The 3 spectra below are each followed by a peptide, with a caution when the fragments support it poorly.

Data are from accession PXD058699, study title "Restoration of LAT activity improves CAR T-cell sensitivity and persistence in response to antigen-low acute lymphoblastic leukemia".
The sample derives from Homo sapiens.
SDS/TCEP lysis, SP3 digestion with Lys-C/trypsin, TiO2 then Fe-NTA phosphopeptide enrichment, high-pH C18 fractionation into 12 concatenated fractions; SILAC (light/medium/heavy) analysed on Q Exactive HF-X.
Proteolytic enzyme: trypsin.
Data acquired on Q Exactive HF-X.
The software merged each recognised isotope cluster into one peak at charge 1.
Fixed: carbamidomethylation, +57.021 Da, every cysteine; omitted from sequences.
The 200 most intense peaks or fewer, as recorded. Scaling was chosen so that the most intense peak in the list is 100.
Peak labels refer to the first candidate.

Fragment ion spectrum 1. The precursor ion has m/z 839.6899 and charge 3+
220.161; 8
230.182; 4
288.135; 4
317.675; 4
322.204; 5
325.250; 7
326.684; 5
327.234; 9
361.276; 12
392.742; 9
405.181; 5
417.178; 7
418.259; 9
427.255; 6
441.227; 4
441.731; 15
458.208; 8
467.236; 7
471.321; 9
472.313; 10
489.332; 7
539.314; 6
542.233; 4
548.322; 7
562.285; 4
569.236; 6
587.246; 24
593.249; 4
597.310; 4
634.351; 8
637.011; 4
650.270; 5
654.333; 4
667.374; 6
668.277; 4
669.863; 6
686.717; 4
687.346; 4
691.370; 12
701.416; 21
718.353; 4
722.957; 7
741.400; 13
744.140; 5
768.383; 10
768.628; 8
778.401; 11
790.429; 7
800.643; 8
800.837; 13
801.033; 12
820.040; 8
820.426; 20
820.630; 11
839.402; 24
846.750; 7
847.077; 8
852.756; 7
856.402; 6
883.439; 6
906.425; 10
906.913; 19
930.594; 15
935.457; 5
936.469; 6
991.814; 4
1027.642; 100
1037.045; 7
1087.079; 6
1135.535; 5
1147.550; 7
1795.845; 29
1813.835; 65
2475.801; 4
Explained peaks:
m/z 317.68: y8²⁺
m/z 322.20: y4
m/z 405.18: b4-H3PO4
m/z 634.35: y8
m/z 691.37: y9
m/z 778.40: y10
m/z 936.47: y12
Matches:
- T(+79.97)SSFAEPGGGGGGGGGGPGGSASGPGGTGGGK(+4.03) - very low
- TSS(+79.97)FAEPGGGGGGGGGGPGGSASGPGGTGGGK(+4.03) - very low
- TS(+79.97)SFAEPGGGGGGGGGGPGGSASGPGGTGGGK(+4.03) - very low
Localization is not certain.

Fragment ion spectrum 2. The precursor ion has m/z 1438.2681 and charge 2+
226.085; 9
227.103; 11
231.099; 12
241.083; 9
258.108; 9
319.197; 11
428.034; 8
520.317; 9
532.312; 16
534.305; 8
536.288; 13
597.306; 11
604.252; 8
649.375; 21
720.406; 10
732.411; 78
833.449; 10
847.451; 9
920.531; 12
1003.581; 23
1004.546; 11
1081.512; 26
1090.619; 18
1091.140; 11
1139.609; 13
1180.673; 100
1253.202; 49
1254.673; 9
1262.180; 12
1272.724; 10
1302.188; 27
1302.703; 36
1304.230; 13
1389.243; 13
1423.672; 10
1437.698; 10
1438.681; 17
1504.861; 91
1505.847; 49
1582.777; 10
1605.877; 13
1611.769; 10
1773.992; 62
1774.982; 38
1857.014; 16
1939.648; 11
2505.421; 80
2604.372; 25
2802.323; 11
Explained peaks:
m/z 319.20: y3
m/z 532.31: y6
m/z 536.29: int. PPMPL
m/z 597.31: b6
m/z 649.38: int. PPMPLL
m/z 920.53: b9
m/z 1003.58: b10-H3PO4
m/z 1090.62: y25-H3PO4²⁺
m/z 1139.61: y25²⁺
m/z 1180.67: y14
m/z 1253.20: y28-H3PO4²⁺
m/z 1272.72: b13-H3PO4
m/z 1302.19: y28²⁺
m/z 1504.86: y18
m/z 1605.88: y19
m/z 1773.99: y21
m/z 1774.98: y21 isotope
m/z 1857.01: y22-H3PO4
m/z 2505.42: y28-H3PO4
Matches:
- AVTPPMPLLT(+79.97)PATPGGLPPAAAVAAAAATAK picked at isotope +1 - high

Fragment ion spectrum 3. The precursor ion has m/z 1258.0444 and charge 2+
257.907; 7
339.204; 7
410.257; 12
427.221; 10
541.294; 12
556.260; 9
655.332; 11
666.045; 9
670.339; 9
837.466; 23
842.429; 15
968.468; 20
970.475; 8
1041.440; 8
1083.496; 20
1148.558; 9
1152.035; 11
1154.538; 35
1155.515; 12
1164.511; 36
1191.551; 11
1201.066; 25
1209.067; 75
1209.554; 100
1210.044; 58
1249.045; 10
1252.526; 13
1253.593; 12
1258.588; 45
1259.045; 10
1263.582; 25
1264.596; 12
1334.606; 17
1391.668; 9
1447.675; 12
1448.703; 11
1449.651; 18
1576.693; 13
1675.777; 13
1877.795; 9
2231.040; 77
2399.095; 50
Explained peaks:
m/z 410.26: y4
m/z 427.22: int. PSLE
m/z 541.29: y5
m/z 556.26: int. PSLEE
m/z 655.33: int. PSLEEV
m/z 670.34: y6
m/z 842.43: y8
m/z 968.47: y10-H3PO4
m/z 1083.50: y11-H3PO4
m/z 1154.54: y12-H3PO4
m/z 1164.51: b11
m/z 1191.55: y23-H2O²⁺
m/z 1209.07: prec-H3PO4²⁺
m/z 1249.05: prec-H2O²⁺
m/z 1252.53: y12
m/z 1253.59: y13-H3PO4
m/z 1263.58: b12
m/z 1264.60: b12 isotope
m/z 1334.61: b13
m/z 1447.68: y15-H3PO4
m/z 1449.65: b14
m/z 1576.69: y16-H3PO4
m/z 1675.78: y17-H3PO4
m/z 2231.04: y22-H3PO4
Matches:
- DAPSLEEVEGHVADGS(+79.97)ATEMGTTK(+4.03) - high
- DAPSLEEVEGHVADGSAT(+79.97)EMGTTK(+4.03) - very low
Localization is not certain.